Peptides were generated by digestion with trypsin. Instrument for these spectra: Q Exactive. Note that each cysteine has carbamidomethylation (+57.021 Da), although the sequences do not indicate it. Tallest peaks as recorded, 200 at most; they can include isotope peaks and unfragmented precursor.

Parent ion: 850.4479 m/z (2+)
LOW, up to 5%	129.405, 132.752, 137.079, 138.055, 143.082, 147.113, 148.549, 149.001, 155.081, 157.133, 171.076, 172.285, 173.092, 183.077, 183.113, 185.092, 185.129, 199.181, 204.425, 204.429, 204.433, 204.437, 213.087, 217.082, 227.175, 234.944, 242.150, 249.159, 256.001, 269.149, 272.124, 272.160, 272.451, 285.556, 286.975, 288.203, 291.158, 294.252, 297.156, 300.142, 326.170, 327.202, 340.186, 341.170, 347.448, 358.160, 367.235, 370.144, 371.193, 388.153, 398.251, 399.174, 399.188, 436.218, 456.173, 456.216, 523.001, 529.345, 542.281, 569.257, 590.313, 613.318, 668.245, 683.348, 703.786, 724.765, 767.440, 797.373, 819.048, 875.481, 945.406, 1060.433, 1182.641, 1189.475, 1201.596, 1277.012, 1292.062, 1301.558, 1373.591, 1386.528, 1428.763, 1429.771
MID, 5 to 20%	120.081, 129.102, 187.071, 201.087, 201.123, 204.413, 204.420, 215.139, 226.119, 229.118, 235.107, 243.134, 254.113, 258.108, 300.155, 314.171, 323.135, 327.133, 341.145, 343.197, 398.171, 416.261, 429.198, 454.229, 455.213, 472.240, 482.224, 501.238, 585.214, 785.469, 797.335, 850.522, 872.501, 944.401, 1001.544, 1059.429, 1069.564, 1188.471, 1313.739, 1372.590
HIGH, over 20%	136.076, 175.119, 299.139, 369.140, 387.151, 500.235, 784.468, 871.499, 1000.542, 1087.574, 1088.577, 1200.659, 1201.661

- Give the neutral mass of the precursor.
  Mass (neutral) 1698.881 Da, computed as (m/z − 1.00728) × 2.

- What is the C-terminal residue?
  R = arginine.

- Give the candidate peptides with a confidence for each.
  - EAADIISESPSALQLR - high

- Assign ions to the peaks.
    143.082 internal AA
  157.133 internal AL-CO
  173.092 a2
  175.119 y1
  183.077 b2-H2O
  183.113 internal IS-H2O
  185.092 internal SP
  185.129 internal AL
  187.071 internal AD
  199.181 internal II-CO
  201.087 b2
  201.123 internal IS
  217.082 internal SE
  227.175 internal II
  229.118 internal DI
  242.150 internal LQ
  254.113 b3-H2O
  258.108 internal AAD
  272.124 b3
  272.160 internal SAL
  288.203 y2
  300.155 internal ADI
  369.140 b4-H2O
  370.144 b4-H2O 13C
  371.193 internal AADI
  387.151 b4
  388.153 b4 13C
  398.251 y3-H2O
  416.261 y3
  472.240 a5
  482.224 b5-H2O
  500.235 b5
  501.238 b5 13C
  529.345 y4
  613.318 b6
  767.440 y7-NH3
  784.468 y7
  785.469 y7 13C
  871.499 y8
  872.501 y8 13C
  1000.542 y9
  1001.544 y9 13C
  1069.564 y10-H2O
  1087.574 y10
  1088.577 y10 13C
  1182.641 y11-H2O
  1200.659 y11
  1201.661 y11 13C
  1313.739 y12
  1428.763 y13
  1429.771 y13 13C

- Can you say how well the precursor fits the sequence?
  The theoretical m/z is 850.4467, which gives an error of +1.4 ppm.

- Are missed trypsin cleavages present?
  There are none.